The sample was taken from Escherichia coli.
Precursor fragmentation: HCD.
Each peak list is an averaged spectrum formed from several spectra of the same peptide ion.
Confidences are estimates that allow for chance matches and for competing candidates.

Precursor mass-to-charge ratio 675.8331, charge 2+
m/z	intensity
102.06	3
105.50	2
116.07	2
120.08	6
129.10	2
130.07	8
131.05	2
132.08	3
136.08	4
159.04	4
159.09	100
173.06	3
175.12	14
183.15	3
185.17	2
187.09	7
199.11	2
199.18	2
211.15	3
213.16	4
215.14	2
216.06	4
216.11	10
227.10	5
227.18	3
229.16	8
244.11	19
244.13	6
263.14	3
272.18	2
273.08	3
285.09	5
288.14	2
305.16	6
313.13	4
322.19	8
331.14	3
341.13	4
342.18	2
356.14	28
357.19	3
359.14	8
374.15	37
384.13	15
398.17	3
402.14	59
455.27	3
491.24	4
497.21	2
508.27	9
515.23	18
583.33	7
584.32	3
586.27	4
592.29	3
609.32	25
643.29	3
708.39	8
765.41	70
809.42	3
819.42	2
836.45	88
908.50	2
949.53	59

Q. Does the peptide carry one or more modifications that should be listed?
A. Yep: carbamylation on the N-terminus.

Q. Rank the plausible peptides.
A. (carb)-DGWLAGVTWFR (99%)

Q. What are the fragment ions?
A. 159.09 -> imm(W) | 836.45 -> y7 | 765.41 -> y6 | 402.14 -> b3 | 949.53 -> y8 | 374.15 -> a3 | 609.32 -> y4 | 244.11 -> internal GW | 515.23 -> b4 | 384.13 -> b3-H2O | 175.12 -> y1 | 216.11 -> internal GW-CO | 508.27 -> y3 | 708.39 -> y5 | 322.19 -> y2 | 120.08 -> imm(F) | 305.16 -> y2-NH3 | 159.04 -> b1 | 216.06 -> b2 | 491.24 -> y3-NH3 | 586.27 -> b5 | 643.29 -> b6 | 357.19 -> internal GWL | 592.29 -> y4-NH3 | 131.05 -> a1 | 497.21 -> b4-H2O | 819.42 -> y7-NH3 | 288.14 -> internal TW